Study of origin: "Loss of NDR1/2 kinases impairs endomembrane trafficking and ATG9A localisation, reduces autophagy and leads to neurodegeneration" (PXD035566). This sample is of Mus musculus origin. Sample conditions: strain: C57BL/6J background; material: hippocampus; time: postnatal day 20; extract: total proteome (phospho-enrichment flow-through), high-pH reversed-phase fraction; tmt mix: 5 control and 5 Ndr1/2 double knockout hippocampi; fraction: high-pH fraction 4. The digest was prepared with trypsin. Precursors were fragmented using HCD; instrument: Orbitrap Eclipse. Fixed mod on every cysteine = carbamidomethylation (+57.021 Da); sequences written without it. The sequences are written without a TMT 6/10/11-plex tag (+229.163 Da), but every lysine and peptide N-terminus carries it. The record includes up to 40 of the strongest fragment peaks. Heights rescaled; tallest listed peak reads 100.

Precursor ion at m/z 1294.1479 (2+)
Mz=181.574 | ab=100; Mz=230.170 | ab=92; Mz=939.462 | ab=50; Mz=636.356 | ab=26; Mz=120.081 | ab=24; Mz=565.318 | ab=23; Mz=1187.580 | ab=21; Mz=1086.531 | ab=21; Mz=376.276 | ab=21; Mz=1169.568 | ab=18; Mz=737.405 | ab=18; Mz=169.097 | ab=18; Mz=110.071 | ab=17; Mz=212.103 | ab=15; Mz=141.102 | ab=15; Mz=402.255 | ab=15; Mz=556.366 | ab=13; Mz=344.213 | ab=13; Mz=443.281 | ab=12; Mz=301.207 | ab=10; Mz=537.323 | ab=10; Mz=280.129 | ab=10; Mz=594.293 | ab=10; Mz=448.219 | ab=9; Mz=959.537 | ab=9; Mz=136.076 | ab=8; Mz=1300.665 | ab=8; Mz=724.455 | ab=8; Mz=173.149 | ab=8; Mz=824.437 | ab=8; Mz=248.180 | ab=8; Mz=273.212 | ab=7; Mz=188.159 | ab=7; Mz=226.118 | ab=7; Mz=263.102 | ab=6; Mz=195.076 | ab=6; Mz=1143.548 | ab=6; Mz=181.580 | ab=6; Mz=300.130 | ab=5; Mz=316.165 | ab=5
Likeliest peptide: ATYATSDFTLLELNNAANPAFN (prob. 99%)
Modifications: only the fixed ones
Bond coverage: 12 of 21
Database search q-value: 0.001
From protein: Protease 1 (P15636)
Order taken from the database: L11-N18, P19-A20, F21-N22
Fragment annotation: whole tag at 230.17; b(7) at 939.46; b(4) at 636.36; Imm-F at 120.08; b(3) at 565.32; b(9) at 1187.58; b(8) at 1086.53; b(9)-H2O at 1169.57; b(5) at 737.41; PA internal at 169.10; NP internal at 212.10; PA-CO internal at 141.10; b(2) at 402.26; b(1) at 301.21; a(3) at 537.32; y(2) at 280.13; y(4) at 448.22; Imm-Y at 136.08; b(10) at 1300.67; b(6) at 824.44; a(1) at 273.21; y(2)-NH3 at 263.10; NNA internal at 300.13; PAF internal at 316.17